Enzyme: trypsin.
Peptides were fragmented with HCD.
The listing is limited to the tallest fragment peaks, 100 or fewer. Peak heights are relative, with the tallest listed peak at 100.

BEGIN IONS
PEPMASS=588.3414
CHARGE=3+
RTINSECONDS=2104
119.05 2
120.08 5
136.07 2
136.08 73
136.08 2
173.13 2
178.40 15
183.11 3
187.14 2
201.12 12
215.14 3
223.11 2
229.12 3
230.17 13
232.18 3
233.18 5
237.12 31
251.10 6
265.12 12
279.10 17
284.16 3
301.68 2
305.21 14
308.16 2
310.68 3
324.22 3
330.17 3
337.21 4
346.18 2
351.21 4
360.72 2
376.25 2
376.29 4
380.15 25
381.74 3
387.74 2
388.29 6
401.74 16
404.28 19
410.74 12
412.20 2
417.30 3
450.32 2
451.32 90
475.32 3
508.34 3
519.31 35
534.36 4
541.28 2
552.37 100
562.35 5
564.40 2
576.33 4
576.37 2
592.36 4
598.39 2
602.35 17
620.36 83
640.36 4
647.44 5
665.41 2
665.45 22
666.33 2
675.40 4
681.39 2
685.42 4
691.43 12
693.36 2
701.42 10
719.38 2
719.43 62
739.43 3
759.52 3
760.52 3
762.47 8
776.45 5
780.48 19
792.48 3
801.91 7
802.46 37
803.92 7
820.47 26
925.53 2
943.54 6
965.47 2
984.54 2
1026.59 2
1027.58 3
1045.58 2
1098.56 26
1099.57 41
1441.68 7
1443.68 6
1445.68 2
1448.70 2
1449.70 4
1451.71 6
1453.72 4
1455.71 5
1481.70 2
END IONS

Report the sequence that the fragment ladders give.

Precursor m/z 588.3414 at 3+ works out to 1762.002 Da neutral mass.

y series from the C-terminal end, starting value H2O + H+ (19.018):
y1 451.32: +432.30 = K(+304.21)
y2 552.37: +101.05 = T
y3 665.45: +113.08 = L/I
y4 780.48: +115.03 = D
y5 943.54: +163.06 = Y
Last y ion to whole peptide (MH+): 819.47 = residues not identified by this step

b series (read from the N-terminus; start 1.007, a proton):
b1 404.28: +403.27 = V with the terminal +304.21
b2 519.31: +115.03 = D
b3 620.36: +101.05 = T
b4 719.43: +99.07 = V
b5 820.47: +101.04 = T
b7 1098.56: +278.09 = perhaps D + Y, or F + M, or M + M(+15.99) (order unknown)
What remains between the final b ion and the whole peptide (MH+, less water)? 646.44 = residues not identified by this step

The peptide that matches is (+304.21)-VDTVTYDLTK(+304.21), with a calculated mass of 1762.001 Da. The masses do not tell L from I, so that choice is not read from the ladders.

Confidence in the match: very strong, 99%
Ions assigned:
immonium Y: 136.08
internal TV-CO: 173.13
internal TV-H2O: 183.11
internal LT-CO: 187.14
internal TV: 201.12
internal LT: 215.14
internal DL: 229.12
internal TY-CO: 237.12
internal YD-CO: 251.10
internal TY: 265.12
internal YD: 279.10
cleaved tag: 305.21
y(3)-H2O++: 324.22
internal DLT: 330.17
a(1)+: 376.29
internal TYD: 380.15
y(4)-H2O++: 381.74
b(1)+: 404.28
y(1)+: 451.32
b(2)+: 519.31
y(2)-H2O+: 534.36
y(2)+: 552.37
a(3)+: 592.36
b(3)-H2O+: 602.35
b(3)+: 620.36
y(3)-H2O+: 647.44
y(3)+: 665.45
a(4)+: 691.43
b(4)-H2O+: 701.42
b(4)+: 719.43
y(4)-H2O+: 762.47
y(4)+: 780.48
a(5)+: 792.48
b(5)-H2O+: 802.46
b(5)+: 820.47
y(5)-H2O+: 925.53
y(5)+: 943.54
y(6)-H2O+: 1026.59
b(7)+: 1098.56